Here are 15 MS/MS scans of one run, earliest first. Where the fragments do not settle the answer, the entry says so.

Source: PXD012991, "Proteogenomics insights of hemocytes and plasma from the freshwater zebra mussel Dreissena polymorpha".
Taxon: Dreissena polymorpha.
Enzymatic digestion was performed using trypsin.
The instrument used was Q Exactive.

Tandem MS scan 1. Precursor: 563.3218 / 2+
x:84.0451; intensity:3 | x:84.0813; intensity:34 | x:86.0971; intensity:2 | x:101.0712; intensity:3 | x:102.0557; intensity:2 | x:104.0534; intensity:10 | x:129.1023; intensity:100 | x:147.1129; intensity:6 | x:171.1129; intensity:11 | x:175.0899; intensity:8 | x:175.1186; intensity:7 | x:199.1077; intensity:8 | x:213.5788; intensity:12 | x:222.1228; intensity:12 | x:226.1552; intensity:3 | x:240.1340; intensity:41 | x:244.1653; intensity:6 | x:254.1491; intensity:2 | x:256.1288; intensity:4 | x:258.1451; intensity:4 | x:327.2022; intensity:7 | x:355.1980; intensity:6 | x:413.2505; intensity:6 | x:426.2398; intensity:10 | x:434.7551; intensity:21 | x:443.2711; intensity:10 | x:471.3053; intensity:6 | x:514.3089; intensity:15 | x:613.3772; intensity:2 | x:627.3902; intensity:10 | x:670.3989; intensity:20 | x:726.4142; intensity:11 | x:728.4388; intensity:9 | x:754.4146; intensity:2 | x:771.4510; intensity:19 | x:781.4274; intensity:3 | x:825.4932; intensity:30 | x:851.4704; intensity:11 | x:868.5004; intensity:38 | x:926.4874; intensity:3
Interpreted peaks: 84.0451 is E-18 immonium, 84.0813 is K-17 immonium, 102.0557 is a1, 171.1129 is VA internal, 175.1186 is y1, 199.1077 is PT internal, 226.1552 is KP internal, 240.1340 is b2-18, 256.1288 is PTG internal, 258.1451 is b2, 327.2022 is a3, 355.1980 is b3, 434.7551 is y8^2+, 443.2711 is y3, 514.3089 is y4, 613.3772 is y5, 670.3989 is y6, 754.4146 is y7-17, 771.4510 is y7, 851.4704 is y8-17, 868.5004 is y8
Putative peptide: EKPTGVAPK(carb)R
Conf.: 85%
Other possibilities: anything else (15%)

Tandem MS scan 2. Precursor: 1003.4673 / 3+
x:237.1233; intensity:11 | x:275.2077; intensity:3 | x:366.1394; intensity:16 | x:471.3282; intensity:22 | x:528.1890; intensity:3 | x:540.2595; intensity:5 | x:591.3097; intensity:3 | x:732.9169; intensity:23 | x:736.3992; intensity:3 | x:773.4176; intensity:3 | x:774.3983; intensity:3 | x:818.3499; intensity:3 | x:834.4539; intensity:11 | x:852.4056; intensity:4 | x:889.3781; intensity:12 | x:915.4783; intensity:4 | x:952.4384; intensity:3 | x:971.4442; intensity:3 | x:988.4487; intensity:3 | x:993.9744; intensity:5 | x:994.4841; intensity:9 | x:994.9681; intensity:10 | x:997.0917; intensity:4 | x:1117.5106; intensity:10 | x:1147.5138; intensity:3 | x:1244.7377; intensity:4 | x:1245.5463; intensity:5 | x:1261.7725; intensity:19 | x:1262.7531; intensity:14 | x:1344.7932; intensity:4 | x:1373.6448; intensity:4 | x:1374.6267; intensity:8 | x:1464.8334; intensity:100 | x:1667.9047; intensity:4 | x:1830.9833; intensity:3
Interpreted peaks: 540.2595 is y4, 818.3499 is y6, 852.4056 is b8, 889.3781 is y7, 952.4384 is y17^2+, 971.4442 is b9-18, 988.4487 is y8, 1117.5106 is y9, 1245.5463 is y10, 1373.6448 is y11
Putative peptide: EAMGVVQHHDGVSGTEKQEVAYDYAMR isolated at M+1
Conf.: 90%

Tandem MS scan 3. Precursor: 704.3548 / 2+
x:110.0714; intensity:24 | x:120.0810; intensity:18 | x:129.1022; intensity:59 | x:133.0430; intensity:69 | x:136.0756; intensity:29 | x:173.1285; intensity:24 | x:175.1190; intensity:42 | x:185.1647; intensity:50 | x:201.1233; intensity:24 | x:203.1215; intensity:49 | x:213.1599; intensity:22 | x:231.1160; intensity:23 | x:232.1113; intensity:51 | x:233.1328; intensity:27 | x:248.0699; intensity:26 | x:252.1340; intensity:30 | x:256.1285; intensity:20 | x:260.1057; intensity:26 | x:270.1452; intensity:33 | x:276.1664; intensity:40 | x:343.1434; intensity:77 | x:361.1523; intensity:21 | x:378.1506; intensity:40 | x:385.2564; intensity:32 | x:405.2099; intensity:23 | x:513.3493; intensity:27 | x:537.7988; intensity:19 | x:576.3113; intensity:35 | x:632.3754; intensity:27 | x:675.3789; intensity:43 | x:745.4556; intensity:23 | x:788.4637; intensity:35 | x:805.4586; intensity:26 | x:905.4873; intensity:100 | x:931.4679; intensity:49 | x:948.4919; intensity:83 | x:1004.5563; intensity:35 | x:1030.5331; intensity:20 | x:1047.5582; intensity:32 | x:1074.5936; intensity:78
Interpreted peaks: 133.0430 is C(cam) immonium, 173.1285 is a2, 175.1190 is y1, 201.1233 is b2, 276.1664 is y2, 343.1434 is b3-18, 361.1523 is b3, 405.2099 is y3, 576.3113 is y4, 675.3789 is y5, 788.4637 is y6, 931.4679 is y7-17, 948.4919 is y7, 1030.5331 is y8-17, 1047.5582 is y8
Putative peptide: ISC(cam)VC(cam)IVK(carb)ETR
Conf.: 90%

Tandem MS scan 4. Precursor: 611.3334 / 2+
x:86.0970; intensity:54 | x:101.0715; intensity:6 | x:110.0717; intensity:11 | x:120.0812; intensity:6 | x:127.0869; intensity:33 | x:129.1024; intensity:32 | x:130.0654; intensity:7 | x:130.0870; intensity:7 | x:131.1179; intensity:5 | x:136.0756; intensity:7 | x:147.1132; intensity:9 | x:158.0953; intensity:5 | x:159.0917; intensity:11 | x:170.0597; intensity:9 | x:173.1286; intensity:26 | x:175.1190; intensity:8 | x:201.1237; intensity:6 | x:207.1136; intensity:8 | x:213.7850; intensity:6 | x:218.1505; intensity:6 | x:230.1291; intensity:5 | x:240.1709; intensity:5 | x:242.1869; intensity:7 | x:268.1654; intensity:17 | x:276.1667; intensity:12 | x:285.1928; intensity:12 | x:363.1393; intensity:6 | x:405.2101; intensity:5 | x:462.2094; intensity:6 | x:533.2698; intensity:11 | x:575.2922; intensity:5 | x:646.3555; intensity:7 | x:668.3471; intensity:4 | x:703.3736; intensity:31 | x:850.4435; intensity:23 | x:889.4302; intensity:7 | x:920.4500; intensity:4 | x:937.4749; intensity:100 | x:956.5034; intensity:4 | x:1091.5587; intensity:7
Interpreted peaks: 86.0970 is L/I immonium, 101.0715 is Q immonium, 120.0812 is F immonium, 158.0953 is y1-17, 175.1190 is y1, 268.1654 is b2-17, 276.1667 is y2, 285.1928 is b2, 405.2101 is y3, 533.2698 is y4, 646.3555 is y5, 703.3736 is y6, 850.4435 is y7, 920.4500 is y8-17, 937.4749 is y8, 1091.5587 is y9-17
Putative peptide: LK(carb)SFGLQETR
Conf.: 85%
Other possibilities: anything else (15%)

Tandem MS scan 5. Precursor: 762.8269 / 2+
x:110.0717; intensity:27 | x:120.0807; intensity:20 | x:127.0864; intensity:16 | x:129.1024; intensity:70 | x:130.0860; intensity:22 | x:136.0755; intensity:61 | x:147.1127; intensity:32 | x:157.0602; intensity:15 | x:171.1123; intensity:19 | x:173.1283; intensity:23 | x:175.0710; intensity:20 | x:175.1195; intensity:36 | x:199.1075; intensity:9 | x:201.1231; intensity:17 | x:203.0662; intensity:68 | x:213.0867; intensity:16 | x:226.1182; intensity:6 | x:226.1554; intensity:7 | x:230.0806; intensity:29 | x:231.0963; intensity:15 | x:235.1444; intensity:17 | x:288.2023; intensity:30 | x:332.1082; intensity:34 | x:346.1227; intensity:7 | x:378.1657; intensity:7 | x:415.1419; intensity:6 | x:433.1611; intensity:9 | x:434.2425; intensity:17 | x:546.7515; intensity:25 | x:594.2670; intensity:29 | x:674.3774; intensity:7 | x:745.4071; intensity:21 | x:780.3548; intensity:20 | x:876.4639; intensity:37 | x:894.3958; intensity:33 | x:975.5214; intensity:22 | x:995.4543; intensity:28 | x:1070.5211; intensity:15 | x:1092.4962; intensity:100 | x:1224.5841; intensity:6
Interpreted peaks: 129.1024 is y1-18, 130.0860 is y1-17, 147.1127 is y1, 171.1123 is TP-28 internal, 175.0710 is a2, 199.1075 is TP internal, 203.0662 is b2, 213.0867 is ET-18 internal, 231.0963 is ET internal, 332.1082 is b3, 346.1227 is DET internal, 415.1419 is b4-18, 433.1611 is b4, 434.2425 is y3, 546.7515 is y8^2+, 780.3548 is y5, 894.3958 is y6, 1092.4962 is y8
Putative peptide: SDETPTNWC(cam)C(pam)LK
Conf.: 75%
Other possibilities: anything else (25%)

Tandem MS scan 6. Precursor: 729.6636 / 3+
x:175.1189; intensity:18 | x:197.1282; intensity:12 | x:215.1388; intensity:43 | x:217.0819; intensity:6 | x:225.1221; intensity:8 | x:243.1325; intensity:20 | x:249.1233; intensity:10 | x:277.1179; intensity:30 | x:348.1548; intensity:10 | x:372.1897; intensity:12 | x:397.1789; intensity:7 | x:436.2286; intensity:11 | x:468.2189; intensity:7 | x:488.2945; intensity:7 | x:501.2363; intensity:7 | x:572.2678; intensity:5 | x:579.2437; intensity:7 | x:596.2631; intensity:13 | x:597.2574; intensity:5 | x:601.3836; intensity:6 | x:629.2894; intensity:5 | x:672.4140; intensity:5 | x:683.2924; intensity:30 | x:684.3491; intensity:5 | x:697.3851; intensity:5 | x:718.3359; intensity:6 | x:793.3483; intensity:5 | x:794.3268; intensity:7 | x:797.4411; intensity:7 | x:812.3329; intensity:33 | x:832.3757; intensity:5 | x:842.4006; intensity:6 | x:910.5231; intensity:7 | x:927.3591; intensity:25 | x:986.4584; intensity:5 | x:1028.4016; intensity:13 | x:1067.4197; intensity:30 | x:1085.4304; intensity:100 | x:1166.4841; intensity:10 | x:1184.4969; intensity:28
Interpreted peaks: no ion series assigned
Putative peptide: no confident match

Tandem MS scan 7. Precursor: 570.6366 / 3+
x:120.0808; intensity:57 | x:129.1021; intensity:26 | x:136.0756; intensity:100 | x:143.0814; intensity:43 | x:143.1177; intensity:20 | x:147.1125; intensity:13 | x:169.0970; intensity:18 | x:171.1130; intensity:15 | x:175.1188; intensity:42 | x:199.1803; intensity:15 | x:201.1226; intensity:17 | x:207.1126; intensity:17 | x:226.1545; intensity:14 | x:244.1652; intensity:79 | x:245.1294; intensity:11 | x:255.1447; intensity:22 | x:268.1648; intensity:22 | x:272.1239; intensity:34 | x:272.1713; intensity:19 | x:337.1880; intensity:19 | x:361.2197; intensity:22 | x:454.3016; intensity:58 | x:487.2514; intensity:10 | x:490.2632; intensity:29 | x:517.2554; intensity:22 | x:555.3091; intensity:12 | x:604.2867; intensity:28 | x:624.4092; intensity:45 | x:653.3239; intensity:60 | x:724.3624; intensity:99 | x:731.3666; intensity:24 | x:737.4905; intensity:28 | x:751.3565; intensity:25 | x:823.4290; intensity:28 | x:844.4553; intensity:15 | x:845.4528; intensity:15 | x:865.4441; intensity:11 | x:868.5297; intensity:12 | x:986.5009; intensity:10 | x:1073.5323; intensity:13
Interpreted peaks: 120.0808 is F immonium, 175.1188 is y1, 255.1447 is y2-17, 272.1713 is y2, 487.2514 is b5, 517.2554 is y5, 604.2867 is y6, 731.3666 is b7, 751.3565 is y7, 844.4553 is b8, 845.4528 is b8 iso1
Putative peptide: TAKADPFIIFSGGMPR isolated at M+2
Conf.: 99%

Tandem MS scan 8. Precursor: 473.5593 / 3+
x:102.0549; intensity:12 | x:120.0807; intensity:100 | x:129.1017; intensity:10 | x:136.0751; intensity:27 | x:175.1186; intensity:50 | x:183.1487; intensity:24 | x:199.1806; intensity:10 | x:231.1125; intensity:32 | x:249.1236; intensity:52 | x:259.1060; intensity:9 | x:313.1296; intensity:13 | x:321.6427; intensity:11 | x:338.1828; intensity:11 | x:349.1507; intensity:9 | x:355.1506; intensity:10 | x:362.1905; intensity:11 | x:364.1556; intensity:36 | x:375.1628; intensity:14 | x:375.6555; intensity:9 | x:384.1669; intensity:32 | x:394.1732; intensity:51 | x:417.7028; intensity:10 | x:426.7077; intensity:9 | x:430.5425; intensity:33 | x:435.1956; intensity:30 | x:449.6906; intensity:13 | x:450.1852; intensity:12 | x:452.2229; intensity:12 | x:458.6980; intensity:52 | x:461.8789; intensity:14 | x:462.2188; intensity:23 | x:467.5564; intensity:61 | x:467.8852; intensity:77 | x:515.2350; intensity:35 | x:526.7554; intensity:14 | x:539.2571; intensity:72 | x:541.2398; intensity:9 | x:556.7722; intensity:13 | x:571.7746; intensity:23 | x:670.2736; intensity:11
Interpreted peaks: 102.0549 is a1, 120.0807 is F immonium, 136.0751 is Y immonium, 175.1186 is y1, 249.1236 is a2, 259.1060 is b2-18, 338.1828 is y2, 430.5425 is y10^3+, 435.1956 is y3-17, 449.6906 is y7-18^2+, 450.1852 is y7-17^2+, 452.2229 is y3, 458.6980 is y7^2+, 467.5564 is precursor-18^3+, 467.8852 is precursor-17^3+, 515.2350 is y8^2+, 539.2571 is y4, 571.7746 is y9^2+, 670.2736 is b5
Putative peptide: EFLIEPISNYR, carrying a calcium ion in place of two protons (+37.947 Da) at an undetermined site
Conf.: 90%

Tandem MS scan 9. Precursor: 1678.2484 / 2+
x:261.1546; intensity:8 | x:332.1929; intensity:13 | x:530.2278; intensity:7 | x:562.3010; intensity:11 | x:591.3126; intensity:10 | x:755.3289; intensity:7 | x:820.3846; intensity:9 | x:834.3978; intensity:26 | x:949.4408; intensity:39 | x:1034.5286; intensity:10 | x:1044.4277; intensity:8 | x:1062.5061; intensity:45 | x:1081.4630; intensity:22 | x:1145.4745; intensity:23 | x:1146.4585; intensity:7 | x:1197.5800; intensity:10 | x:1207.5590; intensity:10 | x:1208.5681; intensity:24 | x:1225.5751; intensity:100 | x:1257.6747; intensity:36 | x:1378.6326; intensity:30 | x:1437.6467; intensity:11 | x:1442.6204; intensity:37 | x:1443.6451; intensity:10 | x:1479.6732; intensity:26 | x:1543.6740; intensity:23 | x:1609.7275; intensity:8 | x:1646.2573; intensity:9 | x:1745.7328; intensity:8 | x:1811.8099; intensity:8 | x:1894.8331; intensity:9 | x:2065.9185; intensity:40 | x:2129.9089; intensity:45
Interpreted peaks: 261.1546 is y3, 332.1929 is y4, 562.3010 is y6-64, 591.3126 is b5, 755.3289 is y7, 820.3846 is y8-64, 834.3978 is b7, 949.4408 is b8, 1044.4277 is y9, 1062.5061 is b9, 1081.4630 is y10-64, 1145.4745 is y10, 1197.5800 is a10, 1207.5590 is b10-18, 1208.5681 is b10-18 iso1, 1225.5751 is b10, 1378.6326 is y13-64, 1437.6467 is b12, 1442.6204 is y13, 1479.6732 is y14-64, 1543.6740 is y14, 1609.7275 is b14, 1745.7328 is y16, 1811.8099 is b16, 1894.8331 is b17-18, 2129.9089 is y20
Putative peptide: KSDLFQDDLYPDTASDTPSLTC(cam)EEFM(ox)AGGK isolated at M+1
Conf.: 90%

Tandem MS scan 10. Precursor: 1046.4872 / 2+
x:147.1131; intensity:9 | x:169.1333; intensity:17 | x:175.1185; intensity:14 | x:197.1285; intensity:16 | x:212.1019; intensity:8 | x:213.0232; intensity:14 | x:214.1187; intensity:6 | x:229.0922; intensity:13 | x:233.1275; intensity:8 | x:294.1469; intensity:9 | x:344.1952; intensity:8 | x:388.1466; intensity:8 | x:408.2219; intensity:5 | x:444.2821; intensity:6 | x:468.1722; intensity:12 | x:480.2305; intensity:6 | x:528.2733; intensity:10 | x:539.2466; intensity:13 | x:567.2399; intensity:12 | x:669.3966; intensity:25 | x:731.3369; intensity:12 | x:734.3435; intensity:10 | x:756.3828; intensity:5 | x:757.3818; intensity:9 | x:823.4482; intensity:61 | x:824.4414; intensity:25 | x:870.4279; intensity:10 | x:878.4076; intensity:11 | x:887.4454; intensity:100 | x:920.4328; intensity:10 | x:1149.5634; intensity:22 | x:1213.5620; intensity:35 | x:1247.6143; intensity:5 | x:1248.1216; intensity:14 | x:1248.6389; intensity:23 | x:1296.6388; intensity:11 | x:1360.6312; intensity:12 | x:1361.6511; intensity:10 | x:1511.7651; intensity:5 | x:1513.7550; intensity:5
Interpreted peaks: 147.1131 is y1, 294.1469 is y2, 344.1952 is PVF internal, 388.1466 is b4, 408.2219 is PPNV internal, 468.1722 is b5-17, 480.2305 is y3, 567.2399 is b6-17, 731.3369 is b7, 823.4482 is y7-64, 870.4279 is y7-17, 878.4076 is b8, 887.4454 is y7, 1149.5634 is y10-64, 1213.5620 is y10, 1296.6388 is y11-64, 1360.6312 is y11
Putative peptide: GTDNPVFFPNDPPNVWM(ox)K isolated at M+1
Conf.: 90%

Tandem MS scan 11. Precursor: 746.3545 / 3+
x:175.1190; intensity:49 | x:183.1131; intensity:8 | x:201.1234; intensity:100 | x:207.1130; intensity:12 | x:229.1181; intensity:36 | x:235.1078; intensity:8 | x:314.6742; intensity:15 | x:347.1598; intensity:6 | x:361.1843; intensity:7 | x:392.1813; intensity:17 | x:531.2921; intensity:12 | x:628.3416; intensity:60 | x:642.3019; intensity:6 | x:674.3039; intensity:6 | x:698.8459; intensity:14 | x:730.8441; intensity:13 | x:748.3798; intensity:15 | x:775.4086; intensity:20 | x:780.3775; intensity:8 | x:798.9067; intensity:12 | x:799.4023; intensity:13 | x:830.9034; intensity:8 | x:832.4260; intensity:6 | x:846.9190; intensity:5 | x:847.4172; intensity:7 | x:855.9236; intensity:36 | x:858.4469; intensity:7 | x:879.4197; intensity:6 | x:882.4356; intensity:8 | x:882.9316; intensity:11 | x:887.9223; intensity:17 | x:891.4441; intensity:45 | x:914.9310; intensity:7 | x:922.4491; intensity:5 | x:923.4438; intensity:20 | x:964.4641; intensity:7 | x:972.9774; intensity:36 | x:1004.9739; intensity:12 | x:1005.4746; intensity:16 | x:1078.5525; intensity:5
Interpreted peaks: 175.1190 is y1, 201.1234 is a2, 207.1130 is YA-28 internal, 229.1181 is b2, 235.1078 is YA internal, 361.1843 is y3, 392.1813 is b3, 531.2921 is y5, 798.9067 is y16-64^2+, 799.4023 is y16-64^2+ iso1, 830.9034 is y16^2+, 855.9236 is y17-64^2+, 879.4197 is y17-17^2+, 887.9223 is y17^2+, 891.4441 is y18-64^2+, 914.9310 is y18-17^2+, 923.4438 is y18^2+, 972.9774 is y19-64^2+, 1004.9739 is y19^2+, 1005.4746 is y19^2+ iso1
Putative peptide: DLYANVVFSGGTTM(ox)FSGIADR
Conf.: 40%
Other possibilities: anything else (60%)

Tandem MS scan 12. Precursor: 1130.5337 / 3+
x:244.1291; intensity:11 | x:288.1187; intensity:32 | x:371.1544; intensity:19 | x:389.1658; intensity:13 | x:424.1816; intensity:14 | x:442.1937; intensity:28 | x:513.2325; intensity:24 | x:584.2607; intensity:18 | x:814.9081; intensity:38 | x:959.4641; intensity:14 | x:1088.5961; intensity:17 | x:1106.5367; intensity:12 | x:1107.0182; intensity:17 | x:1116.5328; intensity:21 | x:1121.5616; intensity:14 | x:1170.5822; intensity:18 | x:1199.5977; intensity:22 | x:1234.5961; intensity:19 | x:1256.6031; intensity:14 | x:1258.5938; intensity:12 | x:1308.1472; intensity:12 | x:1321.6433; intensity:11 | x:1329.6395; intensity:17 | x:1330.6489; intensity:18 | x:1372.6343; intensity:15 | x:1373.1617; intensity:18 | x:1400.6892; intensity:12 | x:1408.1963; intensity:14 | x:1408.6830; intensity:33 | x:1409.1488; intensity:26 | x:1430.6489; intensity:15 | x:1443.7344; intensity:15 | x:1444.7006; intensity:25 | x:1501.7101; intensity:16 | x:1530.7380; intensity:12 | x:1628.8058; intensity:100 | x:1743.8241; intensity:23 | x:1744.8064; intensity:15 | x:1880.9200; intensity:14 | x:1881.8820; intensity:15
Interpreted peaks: 244.1291 is K(fo)S internal, 288.1187 is b3, 371.1544 is b4-18, 389.1658 is b4, 442.1937 is b5-18, 513.2325 is b6-18, 584.2607 is b7-18, 814.9081 is y14^2+, 1256.6031 is y22^2+, 1372.6343 is b26-18^2+, 1628.8058 is y14, 1743.8241 is y15, 1880.9200 is y16
Putative peptide: SEATAAAEFAGK(fo)SIM(ox)HDPMAMRPFLGYNFGK
Conf.: 20%
Other possibilities: SEATAAAEFAGKS(fo)IM(ox)HDPMAMRPFLGYNFGK (15%); anything else (65%)
The site of the modification is ambiguous.

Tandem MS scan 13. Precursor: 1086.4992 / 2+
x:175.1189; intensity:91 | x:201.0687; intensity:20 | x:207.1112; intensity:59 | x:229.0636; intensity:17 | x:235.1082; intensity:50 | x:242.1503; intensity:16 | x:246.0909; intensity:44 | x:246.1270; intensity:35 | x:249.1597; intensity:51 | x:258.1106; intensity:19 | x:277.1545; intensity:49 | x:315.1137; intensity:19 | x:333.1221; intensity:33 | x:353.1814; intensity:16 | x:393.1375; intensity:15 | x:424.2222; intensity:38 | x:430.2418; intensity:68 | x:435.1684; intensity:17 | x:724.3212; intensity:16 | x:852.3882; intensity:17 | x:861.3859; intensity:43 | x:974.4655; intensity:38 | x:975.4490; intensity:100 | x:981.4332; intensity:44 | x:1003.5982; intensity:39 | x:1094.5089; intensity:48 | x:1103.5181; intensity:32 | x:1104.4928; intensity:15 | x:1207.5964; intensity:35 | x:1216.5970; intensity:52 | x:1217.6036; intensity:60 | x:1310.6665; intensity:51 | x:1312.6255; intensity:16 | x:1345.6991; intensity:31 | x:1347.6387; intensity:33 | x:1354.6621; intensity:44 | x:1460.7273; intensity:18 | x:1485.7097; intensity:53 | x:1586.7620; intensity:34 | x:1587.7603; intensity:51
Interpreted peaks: 175.1189 is y1, 207.1112 is a2, 235.1082 is b2, 430.2418 is y4, 861.3859 is y8, 974.4655 is y9, 1216.5970 is y11, 1217.6036 is y11 iso1, 1347.6387 is y12
Putative peptide: SFIDTQ(deam)MMEILGQMDAPSR isolated at M+1
Conf.: 55%
Other possibilities: SFIDTQMMEILGQMDAPSR isolated at M+2 (30%)
Deamidation and a 13C precursor both add about 1 Da.

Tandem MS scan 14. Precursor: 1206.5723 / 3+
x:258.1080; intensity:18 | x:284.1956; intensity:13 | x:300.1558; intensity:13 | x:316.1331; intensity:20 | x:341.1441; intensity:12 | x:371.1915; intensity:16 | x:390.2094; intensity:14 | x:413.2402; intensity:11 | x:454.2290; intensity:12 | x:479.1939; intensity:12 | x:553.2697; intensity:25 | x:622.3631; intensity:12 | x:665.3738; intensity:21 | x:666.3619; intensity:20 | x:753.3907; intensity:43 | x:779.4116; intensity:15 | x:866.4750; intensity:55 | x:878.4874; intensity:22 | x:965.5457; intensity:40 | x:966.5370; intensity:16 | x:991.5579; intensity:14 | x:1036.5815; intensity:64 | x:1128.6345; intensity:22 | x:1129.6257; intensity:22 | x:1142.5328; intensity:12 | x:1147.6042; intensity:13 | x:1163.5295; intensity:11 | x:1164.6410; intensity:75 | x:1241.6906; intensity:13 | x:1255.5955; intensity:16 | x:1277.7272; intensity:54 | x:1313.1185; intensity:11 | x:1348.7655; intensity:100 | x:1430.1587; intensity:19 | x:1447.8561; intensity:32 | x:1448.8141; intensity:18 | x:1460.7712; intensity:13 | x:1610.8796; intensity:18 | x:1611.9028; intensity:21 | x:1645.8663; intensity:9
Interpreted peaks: 284.1956 is VAI internal, 390.2094 is y4, 553.2697 is y5, 666.3619 is y6, 753.3907 is y7, 866.4750 is y8, 965.5457 is y9, 1036.5815 is y10, 1147.6042 is y11-17, 1164.6410 is y11, 1277.7272 is y12, 1348.7655 is y13, 1610.8796 is y15
Putative peptide: EKM(diox)TQIM(ox)FETFNC(cam)PAMYVAIQAVLSLYASGR
Conf.: 15%
Other possibilities: EKMTQIM(diox)FETFNC(cam)PAM(ox)YVAIQAVLSLYASGR (10%); EKM(diox)TQIMFETFNC(cam)PAM(ox)YVAIQAVLSLYASGR (10%); anything else (65%)
The site of the modification is ambiguous.

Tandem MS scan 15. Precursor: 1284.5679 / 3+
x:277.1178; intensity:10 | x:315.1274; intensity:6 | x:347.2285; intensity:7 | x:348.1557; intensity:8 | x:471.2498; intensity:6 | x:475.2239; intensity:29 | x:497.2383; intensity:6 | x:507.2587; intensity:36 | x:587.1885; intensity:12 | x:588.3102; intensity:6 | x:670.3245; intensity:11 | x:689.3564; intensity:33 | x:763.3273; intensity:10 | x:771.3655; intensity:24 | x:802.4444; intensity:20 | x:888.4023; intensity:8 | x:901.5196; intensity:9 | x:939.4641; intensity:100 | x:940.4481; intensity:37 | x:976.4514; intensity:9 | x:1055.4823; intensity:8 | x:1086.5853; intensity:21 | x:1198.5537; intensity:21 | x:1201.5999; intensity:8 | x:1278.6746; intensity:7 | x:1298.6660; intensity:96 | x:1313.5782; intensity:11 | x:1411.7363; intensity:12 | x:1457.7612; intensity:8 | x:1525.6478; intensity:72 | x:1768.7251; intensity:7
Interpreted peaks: 277.1178 is FE internal, 315.1274 is ADQ internal, 347.2285 is y3, 348.1557 is AFE internal, 471.2498 is b5, 507.2587 is y4, 670.3245 is y5, 763.3273 is y14^2+, 771.3655 is y6, 888.4023 is b8, 939.4641 is y8, 1198.5537 is y11, 1313.5782 is y12, 1525.6478 is y14, 1768.7251 is y16
Putative peptide: VASNVC(cam)WAFSSLAEAAFEAADQPDDGSDPATYC(cam)LSK isolated at M+1
Conf.: 90%